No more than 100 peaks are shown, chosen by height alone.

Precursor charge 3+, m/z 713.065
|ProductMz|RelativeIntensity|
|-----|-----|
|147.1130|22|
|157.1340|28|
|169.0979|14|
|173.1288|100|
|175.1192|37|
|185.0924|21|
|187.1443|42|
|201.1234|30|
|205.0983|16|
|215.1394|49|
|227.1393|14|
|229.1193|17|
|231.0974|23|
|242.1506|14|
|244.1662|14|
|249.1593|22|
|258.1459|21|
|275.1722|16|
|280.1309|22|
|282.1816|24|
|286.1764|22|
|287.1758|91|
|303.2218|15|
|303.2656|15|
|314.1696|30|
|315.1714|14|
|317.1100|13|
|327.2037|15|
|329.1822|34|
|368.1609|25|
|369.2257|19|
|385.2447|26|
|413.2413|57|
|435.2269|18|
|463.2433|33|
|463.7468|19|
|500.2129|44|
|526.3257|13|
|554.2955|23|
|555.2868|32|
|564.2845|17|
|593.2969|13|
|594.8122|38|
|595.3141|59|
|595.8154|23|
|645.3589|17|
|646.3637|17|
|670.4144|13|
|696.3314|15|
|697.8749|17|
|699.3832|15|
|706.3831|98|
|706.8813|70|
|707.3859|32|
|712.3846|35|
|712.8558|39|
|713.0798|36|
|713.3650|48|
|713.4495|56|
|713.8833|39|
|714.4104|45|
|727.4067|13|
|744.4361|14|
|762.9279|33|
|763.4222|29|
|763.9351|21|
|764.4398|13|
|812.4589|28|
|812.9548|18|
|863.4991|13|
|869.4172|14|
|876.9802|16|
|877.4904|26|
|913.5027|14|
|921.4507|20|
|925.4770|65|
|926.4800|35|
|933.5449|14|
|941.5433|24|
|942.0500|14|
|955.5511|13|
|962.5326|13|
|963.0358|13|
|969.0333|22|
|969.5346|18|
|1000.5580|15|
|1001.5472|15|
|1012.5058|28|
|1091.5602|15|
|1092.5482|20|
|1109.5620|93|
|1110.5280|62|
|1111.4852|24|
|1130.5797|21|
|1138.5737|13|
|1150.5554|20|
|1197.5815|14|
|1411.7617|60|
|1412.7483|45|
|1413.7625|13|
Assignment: TVK[Propionyl]EVLPALENNKEQIQK
Confidence: 0.90
Molecular formula: C94H161N25O31 | Intensity explained: 30% | Backbone bonds with an ion: 10 of 17 | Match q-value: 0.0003 | Protein match: Prefoldin subunit 2 (PFDN2, Q9UHV9) | Order not fixed by the main ion series: T1-V2, P7-L9, N11-K13, E14-I16
Annotated peaks:
| m/z | ion |
|---|---|
| 147.11 | y1 |
| 275.17 | y2 |
| 645.36 | y5 |
| 1001.55 | y8 |
| 1130.58 | y9 |
| 1411.76 | y12 |
| 706.38 | y12²⁺ |
| 762.93 | y13²⁺ |
| 812.46 | y14²⁺ |
| 876.98 | y15²⁺ |
| 969.03 | y16²⁺ |
| 646.36 | y16³⁺ |
| 201.12 | b2 |
| 385.24 | b3 |
| 258.15 | y2-NH3 |
| 697.87 | y12-NH3²⁺ |
| 173.13 | a2 |
| 282.18 | internal-LPA |
| 314.17 | internal-ALE |
| 413.24 | internal-VK[Propionyl]E |
| 526.33 | internal-K[Propionyl]EVL |
| 315.17 | internal-ALE+i |
| 706.88 | y12²⁺+i |
| 707.39 | y12²⁺+2i |
| 812.95 | y14²⁺+i |
| 969.53 | y16²⁺+i |

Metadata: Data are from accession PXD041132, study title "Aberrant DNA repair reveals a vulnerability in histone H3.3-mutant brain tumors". Sample source (organism): Homo sapiens. The study asks how pediatric glioma histone H3.3 mutations (K27M, G34R, G34V) affect histone modifications alongside aberrant DNA repair. U2OS cells expressing SNAP-tagged wild-type or mutant H3.3 were extracted, and histone bands were profiled for post-translational modifications by label-free LC-MS/MS, with solvent blanks included. Sample details: strain: U2OS; material: cells (histone gel bands from total extract). Digestion was done with trypsin. The mass spectrometer used was Q Exactive HF, with HCD as the fragmentation method.